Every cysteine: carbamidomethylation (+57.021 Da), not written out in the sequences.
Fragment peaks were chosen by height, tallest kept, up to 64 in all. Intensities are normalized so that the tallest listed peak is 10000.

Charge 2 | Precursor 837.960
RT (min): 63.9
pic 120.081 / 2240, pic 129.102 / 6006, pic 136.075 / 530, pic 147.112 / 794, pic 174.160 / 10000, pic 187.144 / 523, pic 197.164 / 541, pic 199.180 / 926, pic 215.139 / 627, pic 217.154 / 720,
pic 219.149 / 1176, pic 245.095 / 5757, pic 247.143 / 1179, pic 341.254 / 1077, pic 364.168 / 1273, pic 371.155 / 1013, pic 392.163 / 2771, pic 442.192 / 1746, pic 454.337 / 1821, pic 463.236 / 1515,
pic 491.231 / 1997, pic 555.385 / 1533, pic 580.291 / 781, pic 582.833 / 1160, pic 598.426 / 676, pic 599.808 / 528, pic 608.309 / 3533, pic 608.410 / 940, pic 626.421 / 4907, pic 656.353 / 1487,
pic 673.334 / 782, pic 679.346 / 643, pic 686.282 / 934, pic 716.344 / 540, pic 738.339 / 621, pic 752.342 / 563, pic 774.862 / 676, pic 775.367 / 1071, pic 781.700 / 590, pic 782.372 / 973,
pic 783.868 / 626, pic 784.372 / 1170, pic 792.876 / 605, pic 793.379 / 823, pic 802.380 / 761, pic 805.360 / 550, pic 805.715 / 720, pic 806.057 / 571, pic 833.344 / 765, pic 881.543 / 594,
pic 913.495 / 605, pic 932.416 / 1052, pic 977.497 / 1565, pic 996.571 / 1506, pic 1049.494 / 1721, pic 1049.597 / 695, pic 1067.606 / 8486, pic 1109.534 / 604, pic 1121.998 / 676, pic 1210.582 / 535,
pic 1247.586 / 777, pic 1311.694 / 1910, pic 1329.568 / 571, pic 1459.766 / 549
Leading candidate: KVIITAPSADAPM(+15.99)FVV
Chance of being right: 0.99
Could also be: none in contention
Explained intensity: 45%
Cleavages seen: 10 of 15
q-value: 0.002
Taxon: Candida albicans
Precursor neutral mass: 1673.905 Da
Ions assigned:
217.154,y2+ +VV
608.309,y5+ +PM(+15.99)F
679.346,y6+ +A
1049.494,y10+
341.254,b3+ +KVI
454.337,b4+ +I
555.385,b5+ +T
626.421,b6+ +A
881.543,b9+ +PSA
996.571,b10+ +D
1067.606,b11+ +A
582.833,b12++ +P
1311.694,b13+ +M(+15.99)
656.353,b13++
608.410,b6-H2O+
1049.597,b11-H2O+
598.426,a6+
371.155,int. PSAD
392.163,int. PM(+15.99)F
442.192,int. PSADA
491.231,int. PM(+15.99)FV
120.081,imm. F

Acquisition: The sample is from Candida albicans. Proteomic identification of proteins carried by extracellular vesicles isolated from 48-h biofilms of Candida albicans, used to study the vesicles' roles in caspofungin tolerance, biofilm detachment and proteolytic activity. The deposited run covers vesicles from strain SC5314. Conditions of this sample: strain: SC5314; material: biofilm-derived extracellular vesicles; medium: RPMI 1640 with HEPES; time: 48 h biofilm growth. Proteins were subjected to digestion with trypsin. Instrument = Q Exactive HF.